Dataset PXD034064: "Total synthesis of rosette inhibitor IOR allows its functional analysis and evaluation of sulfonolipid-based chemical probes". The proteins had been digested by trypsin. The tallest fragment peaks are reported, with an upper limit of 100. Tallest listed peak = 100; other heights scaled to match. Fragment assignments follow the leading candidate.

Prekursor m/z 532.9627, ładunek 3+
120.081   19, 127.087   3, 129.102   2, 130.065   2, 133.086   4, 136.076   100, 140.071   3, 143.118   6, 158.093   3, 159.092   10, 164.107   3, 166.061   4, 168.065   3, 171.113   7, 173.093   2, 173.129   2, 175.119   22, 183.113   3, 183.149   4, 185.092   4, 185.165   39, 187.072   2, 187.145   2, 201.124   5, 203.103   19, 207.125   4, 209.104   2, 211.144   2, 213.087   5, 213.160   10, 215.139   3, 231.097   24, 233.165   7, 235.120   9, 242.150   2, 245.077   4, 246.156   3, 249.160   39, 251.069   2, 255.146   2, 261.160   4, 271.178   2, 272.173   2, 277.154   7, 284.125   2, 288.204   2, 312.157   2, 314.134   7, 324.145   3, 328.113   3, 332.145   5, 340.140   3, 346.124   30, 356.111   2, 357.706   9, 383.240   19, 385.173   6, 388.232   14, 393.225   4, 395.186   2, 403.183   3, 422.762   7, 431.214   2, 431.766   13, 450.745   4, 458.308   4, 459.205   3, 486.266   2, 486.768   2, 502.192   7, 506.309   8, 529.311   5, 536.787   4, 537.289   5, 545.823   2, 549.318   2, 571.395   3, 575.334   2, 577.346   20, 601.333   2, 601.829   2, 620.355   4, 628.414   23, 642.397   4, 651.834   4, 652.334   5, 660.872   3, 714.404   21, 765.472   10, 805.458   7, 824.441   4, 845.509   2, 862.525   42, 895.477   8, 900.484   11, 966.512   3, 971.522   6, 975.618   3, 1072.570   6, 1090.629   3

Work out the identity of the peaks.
{"136.076": "immonium Y", "158.093": "y1-NH3+", "175.119": "y1+", "249.160": "a2+", "271.178": "y2-NH3+", "277.154": "b2+", "288.204": "y2+", "328.113": "int TED-H2O", "346.124": "int TED", "383.240": "y7++", "431.766": "y8++", "458.308": "y4+", "459.205": "int LTED", "545.823": "y10++", "571.395": "y5+", "575.334": "int PHGLAV", "601.333": "y11-H2O++", "601.829": "y11-NH3++", "628.414": "y6+", "660.872": "y12++", "765.472": "y7+", "845.509": "y8-NH3+", "862.525": "y8+", "975.618": "y9+", "1090.629": "y10+"}

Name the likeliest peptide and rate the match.
#1 YLTEDLPHGLAVLR (99%)
Probable co-eluting peptide: VAAGFANFLR, 2+, precursor 533.30. Ions: b2+ 171.113, b3+ 242.150, y4+ 549.318, y5+ 620.355, y7+ 824.441, y8+ 895.477, y9+ 966.512